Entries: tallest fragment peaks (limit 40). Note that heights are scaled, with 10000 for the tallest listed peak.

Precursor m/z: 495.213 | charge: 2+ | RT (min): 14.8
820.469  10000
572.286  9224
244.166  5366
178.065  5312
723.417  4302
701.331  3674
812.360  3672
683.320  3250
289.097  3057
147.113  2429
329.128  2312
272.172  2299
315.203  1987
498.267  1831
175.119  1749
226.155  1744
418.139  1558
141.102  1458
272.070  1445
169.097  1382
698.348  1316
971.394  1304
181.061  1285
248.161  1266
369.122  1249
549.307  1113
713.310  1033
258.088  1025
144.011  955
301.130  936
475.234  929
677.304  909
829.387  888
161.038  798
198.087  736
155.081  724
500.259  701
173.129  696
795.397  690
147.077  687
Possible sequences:
1. C(cam)QEPC(cam)APK, 0.99
Molecular formula: C39H64N12O14S2
Calculated mass: 988.4106 Da
Matched intensity: 51%
Bond coverage: 7 of 7
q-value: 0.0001
Taxon: Homo sapiens
Fragment assignments:
AP-CO internal 141.10
y1 147.11
AP internal 169.10
y2-H2O 226.16
y2 244.17
b2-NH3 272.07
b2 289.10
y3 315.20
PC(cam)A internal 329.13
b3 418.14
y4 475.23
y5 572.29
y6-H2O 683.32
y6 701.33
y7-NH3 812.36
y7 829.39

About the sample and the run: Biological source: Homo sapiens. Conditions of this sample: material: laser-microdissected glomeruli (FFPE kidney biopsy); clinical group: dense deposit disease. Enzyme: trypsin.